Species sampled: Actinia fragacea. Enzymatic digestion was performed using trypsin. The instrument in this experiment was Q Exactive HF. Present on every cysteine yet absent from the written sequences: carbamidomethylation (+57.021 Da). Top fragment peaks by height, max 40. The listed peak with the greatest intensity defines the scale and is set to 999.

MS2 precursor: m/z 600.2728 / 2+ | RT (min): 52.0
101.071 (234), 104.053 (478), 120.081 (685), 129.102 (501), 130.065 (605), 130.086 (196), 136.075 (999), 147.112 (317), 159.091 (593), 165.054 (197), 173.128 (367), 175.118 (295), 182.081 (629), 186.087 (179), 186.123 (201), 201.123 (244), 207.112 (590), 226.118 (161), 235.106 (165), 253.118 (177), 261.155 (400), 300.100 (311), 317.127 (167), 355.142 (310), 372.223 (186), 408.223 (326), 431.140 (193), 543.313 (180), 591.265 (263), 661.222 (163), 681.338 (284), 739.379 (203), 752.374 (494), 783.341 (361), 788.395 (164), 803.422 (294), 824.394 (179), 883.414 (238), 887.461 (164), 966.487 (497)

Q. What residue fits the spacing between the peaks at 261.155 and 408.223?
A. Spacing 147.068 -> phenylalanine (F), residue mass 147.068.

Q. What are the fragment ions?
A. 101.071 [a1]; 104.053 [immonium M]; 120.081 [immonium F]; 129.102 [y1-H2O]; 130.086 [y1-NH3]; 147.112 [y1]; 186.087 [b2]; 261.155 [y2]; 300.100 [b3-NH3]; 317.127 [b3]; 408.223 [y3]; 431.140 [b4-NH3]; 591.265 [prec-H2O^2+]; 661.222 [b6-H2O]; 681.338 [y5]; 752.374 [y6]; 883.414 [y7]

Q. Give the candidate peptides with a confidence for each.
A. QGMMACLFNK, very strong